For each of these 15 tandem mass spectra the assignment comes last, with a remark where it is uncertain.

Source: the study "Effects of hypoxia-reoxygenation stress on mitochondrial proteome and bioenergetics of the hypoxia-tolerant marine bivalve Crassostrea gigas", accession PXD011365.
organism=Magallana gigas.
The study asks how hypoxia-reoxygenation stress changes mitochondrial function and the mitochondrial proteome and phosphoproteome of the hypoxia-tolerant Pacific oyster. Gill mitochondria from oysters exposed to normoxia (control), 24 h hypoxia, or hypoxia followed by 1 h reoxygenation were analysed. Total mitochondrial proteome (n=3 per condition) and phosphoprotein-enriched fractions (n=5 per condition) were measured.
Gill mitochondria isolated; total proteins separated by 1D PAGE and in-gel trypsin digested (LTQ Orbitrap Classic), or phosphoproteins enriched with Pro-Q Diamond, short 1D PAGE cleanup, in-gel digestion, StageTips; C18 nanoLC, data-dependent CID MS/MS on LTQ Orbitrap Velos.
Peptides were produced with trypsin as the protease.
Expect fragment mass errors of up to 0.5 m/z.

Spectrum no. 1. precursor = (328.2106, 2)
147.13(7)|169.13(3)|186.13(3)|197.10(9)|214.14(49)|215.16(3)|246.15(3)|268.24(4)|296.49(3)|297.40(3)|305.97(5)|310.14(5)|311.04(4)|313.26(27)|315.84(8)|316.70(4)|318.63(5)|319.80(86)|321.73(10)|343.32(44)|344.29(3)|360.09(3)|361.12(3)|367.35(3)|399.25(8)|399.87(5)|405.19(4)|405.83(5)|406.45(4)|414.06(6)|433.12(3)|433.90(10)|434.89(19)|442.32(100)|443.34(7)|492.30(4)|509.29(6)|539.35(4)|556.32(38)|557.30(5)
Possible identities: unassigned
Neutral mass: 654.407 Da

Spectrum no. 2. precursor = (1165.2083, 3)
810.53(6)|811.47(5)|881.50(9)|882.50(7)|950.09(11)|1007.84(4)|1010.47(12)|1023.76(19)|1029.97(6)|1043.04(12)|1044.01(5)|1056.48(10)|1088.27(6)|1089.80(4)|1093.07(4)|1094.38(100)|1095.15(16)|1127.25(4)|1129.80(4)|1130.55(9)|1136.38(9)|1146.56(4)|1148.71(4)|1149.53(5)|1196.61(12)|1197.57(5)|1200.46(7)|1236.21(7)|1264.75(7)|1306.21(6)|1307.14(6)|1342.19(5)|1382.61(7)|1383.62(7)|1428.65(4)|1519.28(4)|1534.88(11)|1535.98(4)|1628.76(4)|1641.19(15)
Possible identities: not identified
Neutral mass: 3492.603 Da

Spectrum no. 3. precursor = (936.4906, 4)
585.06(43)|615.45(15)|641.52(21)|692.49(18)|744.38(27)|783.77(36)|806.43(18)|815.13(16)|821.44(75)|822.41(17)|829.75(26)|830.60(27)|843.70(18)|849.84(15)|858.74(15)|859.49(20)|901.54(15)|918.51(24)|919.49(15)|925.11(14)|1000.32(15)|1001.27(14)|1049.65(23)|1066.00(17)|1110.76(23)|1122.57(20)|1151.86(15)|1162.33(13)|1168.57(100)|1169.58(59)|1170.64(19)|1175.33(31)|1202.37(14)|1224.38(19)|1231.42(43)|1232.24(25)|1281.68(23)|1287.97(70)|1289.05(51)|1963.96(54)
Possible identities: no peptide assigned
Neutral mass: 3741.933 Da

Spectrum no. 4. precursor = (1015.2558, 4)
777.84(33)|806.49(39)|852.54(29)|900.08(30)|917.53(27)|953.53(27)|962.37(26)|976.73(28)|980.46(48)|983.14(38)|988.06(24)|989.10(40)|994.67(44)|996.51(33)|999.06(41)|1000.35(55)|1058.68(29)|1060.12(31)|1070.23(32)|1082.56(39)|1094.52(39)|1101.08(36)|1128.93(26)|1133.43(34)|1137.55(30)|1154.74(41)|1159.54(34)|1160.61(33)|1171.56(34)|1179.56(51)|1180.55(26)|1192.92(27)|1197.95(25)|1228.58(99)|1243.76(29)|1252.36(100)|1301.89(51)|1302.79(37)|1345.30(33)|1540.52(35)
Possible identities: unknown
Neutral mass: 4056.994 Da

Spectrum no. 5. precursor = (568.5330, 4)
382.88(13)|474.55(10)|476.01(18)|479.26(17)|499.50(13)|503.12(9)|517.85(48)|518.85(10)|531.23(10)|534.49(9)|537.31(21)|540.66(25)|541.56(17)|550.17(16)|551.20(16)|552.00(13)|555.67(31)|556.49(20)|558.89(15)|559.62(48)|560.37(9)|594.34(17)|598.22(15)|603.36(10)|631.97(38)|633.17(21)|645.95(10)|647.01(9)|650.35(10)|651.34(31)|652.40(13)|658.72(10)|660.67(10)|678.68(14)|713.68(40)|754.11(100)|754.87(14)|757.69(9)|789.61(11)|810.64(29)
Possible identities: not identified
Neutral mass: 2270.103 Da

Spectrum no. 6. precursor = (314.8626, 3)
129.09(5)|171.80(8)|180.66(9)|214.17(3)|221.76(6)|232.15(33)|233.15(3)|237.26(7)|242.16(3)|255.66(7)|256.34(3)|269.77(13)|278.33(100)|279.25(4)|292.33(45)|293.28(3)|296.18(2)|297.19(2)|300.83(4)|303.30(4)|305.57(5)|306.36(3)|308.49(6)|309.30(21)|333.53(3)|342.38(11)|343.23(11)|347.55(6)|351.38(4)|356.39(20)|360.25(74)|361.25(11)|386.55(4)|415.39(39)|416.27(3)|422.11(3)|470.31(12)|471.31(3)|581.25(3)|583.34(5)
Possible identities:
- LKEVLQGR: 0.80
Neutral mass: 941.566 Da
Fragment ions:
- y3^2, 180.66
- y2, 232.15
- y4^2, 237.26
- b2, 242.16
- b5^2, 292.33
- p-H2O^3, 309.30
- y6-H2O^2 or y3-H2O, 342.38
- y6^2, 351.38
- b6^2, 356.39
- y3, 360.25
- y3+i, 361.25
- y7^2, 415.39
- b4, 470.31
- b4+i, 471.31
- b5, 583.34

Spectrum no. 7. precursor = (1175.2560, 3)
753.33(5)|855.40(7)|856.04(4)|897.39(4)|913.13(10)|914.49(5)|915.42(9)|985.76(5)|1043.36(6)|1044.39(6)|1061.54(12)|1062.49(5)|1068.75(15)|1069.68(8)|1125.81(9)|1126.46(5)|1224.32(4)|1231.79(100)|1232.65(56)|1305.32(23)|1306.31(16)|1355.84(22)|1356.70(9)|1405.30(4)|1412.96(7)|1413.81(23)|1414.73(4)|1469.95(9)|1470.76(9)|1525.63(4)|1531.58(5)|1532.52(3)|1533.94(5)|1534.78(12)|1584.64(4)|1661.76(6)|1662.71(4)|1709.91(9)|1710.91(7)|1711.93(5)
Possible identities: none found
Neutral mass: 3522.746 Da

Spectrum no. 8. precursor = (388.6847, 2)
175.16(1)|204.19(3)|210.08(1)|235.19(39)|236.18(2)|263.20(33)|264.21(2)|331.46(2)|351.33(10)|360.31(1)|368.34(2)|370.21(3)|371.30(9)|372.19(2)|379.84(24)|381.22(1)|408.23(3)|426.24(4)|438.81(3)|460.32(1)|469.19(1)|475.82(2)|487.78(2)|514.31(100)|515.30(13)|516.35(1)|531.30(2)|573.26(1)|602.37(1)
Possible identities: no reliable match
Neutral mass: 775.355 Da

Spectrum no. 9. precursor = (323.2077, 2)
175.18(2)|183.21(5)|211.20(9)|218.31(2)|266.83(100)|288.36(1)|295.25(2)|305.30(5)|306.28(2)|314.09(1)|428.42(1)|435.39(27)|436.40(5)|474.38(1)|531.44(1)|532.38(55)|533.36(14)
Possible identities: no reliable match
Neutral mass: 644.401 Da

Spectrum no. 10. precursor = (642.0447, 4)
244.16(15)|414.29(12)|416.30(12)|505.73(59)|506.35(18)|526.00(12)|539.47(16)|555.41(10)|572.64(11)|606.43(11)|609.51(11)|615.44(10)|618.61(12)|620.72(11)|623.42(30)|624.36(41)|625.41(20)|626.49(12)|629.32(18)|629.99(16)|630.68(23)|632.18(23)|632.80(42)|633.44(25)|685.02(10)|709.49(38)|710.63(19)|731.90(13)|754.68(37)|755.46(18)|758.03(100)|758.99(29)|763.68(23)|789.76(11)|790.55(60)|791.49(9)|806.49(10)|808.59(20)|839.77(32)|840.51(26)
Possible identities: no confident match
Neutral mass: 2564.150 Da

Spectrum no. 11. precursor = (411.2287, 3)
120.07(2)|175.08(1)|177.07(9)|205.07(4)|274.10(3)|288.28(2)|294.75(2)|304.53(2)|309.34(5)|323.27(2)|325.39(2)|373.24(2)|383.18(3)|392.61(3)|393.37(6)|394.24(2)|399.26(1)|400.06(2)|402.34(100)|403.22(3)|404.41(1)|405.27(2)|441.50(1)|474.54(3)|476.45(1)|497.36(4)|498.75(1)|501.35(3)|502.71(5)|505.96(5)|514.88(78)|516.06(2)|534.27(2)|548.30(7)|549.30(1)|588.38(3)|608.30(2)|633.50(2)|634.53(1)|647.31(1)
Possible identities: unknown
Neutral mass: 1230.664 Da

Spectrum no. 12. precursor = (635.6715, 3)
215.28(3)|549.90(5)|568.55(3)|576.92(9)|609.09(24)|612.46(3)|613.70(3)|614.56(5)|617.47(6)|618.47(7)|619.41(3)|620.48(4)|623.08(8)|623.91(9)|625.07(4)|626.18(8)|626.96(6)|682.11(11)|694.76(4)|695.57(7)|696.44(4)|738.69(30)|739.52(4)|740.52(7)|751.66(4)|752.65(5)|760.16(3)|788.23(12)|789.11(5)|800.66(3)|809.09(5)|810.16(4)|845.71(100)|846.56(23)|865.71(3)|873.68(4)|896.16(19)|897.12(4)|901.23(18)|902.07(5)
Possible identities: not identified
Neutral mass: 1903.993 Da

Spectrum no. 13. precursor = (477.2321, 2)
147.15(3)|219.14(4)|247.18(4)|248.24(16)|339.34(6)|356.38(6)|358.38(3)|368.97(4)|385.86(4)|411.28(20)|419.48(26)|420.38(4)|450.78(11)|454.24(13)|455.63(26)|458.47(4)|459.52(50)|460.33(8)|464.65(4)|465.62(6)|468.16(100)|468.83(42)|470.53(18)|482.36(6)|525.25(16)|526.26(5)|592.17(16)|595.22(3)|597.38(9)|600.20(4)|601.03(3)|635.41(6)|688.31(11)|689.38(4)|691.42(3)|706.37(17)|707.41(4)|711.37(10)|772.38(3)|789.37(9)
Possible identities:
- ELNDAYTK: 0.98
Calculated monoisotopic mass: 952.4502 Da
Neutral mass: 952.450 Da
Fragment ions:
- y1, 147.15
- y2, 248.24
- b3-H2O, 339.34
- y6^2, 356.38
- y3, 411.28
- b4-H2O, 454.24
- p-H2O^2, 468.16
- y4, 482.36
- b5-H2O, 525.25
- y5, 597.38
- b6-H2O, 688.31
- b6, 706.37
- b6+i, 707.41
- y6, 711.37
- b7-H2O, 789.37

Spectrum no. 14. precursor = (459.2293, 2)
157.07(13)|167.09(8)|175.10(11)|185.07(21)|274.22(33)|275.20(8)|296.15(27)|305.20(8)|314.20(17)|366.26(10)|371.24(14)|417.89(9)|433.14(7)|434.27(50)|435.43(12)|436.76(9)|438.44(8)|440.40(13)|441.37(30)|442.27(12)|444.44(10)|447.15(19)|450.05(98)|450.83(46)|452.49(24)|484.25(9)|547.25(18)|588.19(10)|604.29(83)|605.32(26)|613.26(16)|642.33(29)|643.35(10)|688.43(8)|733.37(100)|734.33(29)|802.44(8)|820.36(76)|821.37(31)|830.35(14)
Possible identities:
- PSEGIC[Carbamidomethyl]VR: 0.90
Calculated monoisotopic mass: 916.4437 Da
Neutral mass: 916.444 Da
Fragment ions:
- a2 or y1-H2O, 157.07
- b2-H2O, 167.09
- y1, 175.10
- b2, 185.07
- y2, 274.22
- b3-H2O, 296.15
- b3, 314.20
- b4, 371.24
- y3, 434.27
- y3+i, 435.43
- p-H2O^2, 450.05
- b5, 484.25
- y4, 547.25
- y5, 604.29
- y5+i, 605.32
- y6, 733.37
- y6+i, 734.33
- y7-H2O, 802.44
- y7, 820.36
- y7+i, 821.37

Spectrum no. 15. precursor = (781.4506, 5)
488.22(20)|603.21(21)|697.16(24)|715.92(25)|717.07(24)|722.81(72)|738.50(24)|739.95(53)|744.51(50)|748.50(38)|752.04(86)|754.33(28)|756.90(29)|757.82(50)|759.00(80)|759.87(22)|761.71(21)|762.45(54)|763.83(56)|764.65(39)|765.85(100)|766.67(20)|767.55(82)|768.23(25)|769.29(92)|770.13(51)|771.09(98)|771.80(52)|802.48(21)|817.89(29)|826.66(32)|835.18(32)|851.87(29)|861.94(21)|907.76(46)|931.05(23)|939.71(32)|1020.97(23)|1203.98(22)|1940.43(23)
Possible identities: unidentified
Neutral mass: 3902.217 Da